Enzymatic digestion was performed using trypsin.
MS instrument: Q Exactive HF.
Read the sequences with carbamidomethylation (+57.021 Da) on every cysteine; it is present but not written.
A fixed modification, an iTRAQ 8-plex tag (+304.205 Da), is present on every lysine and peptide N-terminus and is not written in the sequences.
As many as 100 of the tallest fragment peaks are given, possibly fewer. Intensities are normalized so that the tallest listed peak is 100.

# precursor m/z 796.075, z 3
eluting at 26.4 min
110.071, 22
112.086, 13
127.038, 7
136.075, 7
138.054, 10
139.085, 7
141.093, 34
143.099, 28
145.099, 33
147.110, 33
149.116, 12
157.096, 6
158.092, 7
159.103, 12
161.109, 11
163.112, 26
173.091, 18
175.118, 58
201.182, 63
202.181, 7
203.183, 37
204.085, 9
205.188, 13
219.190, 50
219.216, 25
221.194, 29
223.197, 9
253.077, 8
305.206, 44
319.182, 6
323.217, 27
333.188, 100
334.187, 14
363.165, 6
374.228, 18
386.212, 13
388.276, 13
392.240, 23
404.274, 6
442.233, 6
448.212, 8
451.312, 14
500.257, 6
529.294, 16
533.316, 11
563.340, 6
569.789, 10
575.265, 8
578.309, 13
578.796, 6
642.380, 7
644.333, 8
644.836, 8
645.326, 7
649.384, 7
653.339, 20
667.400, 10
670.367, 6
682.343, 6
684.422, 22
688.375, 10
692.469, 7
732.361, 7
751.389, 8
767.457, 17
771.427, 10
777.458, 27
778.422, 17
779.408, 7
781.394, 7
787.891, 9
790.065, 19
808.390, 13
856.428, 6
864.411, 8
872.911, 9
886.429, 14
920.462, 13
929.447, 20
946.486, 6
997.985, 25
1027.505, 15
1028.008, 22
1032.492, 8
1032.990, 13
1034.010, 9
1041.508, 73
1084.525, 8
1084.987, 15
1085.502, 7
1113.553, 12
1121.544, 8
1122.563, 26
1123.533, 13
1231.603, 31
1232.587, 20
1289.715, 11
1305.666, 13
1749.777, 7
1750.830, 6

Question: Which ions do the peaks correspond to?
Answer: 110.071 (immonium H), 112.086 (immonium R-17), 158.092 (y1-17), 175.118 (y1), 333.188 (y3), 386.212 (b4^2), 392.240 (b1), 448.212 (y4), 500.257 (b6^2), 529.294 (b2), 569.789 (b7-17^2), 578.309 (b7^2), 642.380 (b3), 732.361 (y7), 751.389 (y14^2), 771.427 (b4), 779.408 (b11^2), 790.065 (p-18^3), 808.390 (y15^2), 856.428 (b13^2), 864.411 (y16-17^2), 872.911 (y16^2), 886.429 (y9), 920.462 (b14^2), 929.447 (y17^2), 997.985 (y18^2), 1027.505 (b16^2), 1028.008 (b16^2 M+1), 1231.603 (y12)

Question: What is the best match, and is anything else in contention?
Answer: SHLENNRPTFGPGQVDSAR (high, 99%)

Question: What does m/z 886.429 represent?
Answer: What appears at m/z 886.429 is y9, namely the last 9 residues (GPGQVDSAR), charge 1+.

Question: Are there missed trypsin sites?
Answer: No missed cleavages.